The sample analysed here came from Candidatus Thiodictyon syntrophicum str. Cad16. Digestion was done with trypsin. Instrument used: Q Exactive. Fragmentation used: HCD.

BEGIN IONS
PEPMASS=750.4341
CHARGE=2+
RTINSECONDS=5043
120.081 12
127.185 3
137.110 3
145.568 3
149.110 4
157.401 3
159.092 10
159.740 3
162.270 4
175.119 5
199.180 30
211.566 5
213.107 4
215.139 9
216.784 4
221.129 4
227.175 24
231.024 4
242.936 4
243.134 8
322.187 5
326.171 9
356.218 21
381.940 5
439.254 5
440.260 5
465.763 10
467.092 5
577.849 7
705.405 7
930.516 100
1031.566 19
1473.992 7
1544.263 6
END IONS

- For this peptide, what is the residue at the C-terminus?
  It is arginine (R).

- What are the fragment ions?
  {"175.12": "y1 +R", "322.19": "y2 +F", "705.41": "y6", "930.52": "y8 +PQ", "465.76": "y8^2", "1031.57": "y9 +T", "227.18": "b2 +II", "356.22": "b3 +E", "199.18": "a2", "215.14": "internal LT", "243.13": "internal IE", "120.08": "immonium F"}

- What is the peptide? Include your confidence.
  1. IIELTPQGIVNFR, probability 99%

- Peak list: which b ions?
  b2 and b3.

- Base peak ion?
  The signal at m/z 930.516 corresponds to y8, namely the last 8 residues (PQGIVNFR), charge 1+.

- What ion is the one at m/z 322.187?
  The peak at m/z 322.187 belongs to y2, i.e. the last 2 residues (FR), charge 1+.

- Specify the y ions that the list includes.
  y1, y2, y6, y8 and y9.